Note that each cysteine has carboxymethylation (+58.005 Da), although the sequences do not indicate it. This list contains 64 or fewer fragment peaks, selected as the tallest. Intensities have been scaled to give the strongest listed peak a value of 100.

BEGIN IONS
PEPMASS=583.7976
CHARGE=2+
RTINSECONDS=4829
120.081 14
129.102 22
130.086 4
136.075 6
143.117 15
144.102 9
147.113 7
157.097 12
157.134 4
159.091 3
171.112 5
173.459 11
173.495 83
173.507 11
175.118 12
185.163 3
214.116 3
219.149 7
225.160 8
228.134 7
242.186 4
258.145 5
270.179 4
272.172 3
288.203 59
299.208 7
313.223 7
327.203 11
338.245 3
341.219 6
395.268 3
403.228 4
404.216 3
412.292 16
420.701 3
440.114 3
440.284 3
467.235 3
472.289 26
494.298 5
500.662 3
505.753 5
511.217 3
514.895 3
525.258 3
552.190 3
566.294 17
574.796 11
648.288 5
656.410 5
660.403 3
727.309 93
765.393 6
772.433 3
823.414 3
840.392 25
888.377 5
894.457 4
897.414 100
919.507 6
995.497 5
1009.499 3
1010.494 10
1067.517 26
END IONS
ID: VGLGICYDIR [secure]
Mods: only the fixed ones; Elemental formula: C51H83N13O16S; Mass error: +0.4 ppm; Bond coverage: 9 of 9; Precursor neutral mass: 1165.581 Da
Ions assigned: 897.41 = y7, 727.31 = y5, 288.20 = y2, 1067.52 = y9, 840.39 = y6, 129.10 = a2, 566.29 = y4, 412.29 = a5, 143.12 = GL-CO internal, 175.12 = y1, 157.10 = b2, 327.20 = b4, 574.80 = precursor-H2O 2+, 1010.49 = y8, 228.13 = GLG internal, 299.21 = a4, 136.08 = Imm-Y, 341.22 = GLGI internal, 171.11 = GL internal, 505.75 = y8 2+, 403.23 = y3, 270.18 = b3, 242.19 = a3, 420.70 = y6 2+, 440.11 = CYD internal, 525.26 = y9-H2O 2+, 440.28 = b5

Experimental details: The origin of the sample is Sus scrofa. Sample details: material: vocal fold; treatment: native (not decellularized). Protease for the digest: trypsin. The peptides were measured on Orbitrap Fusion.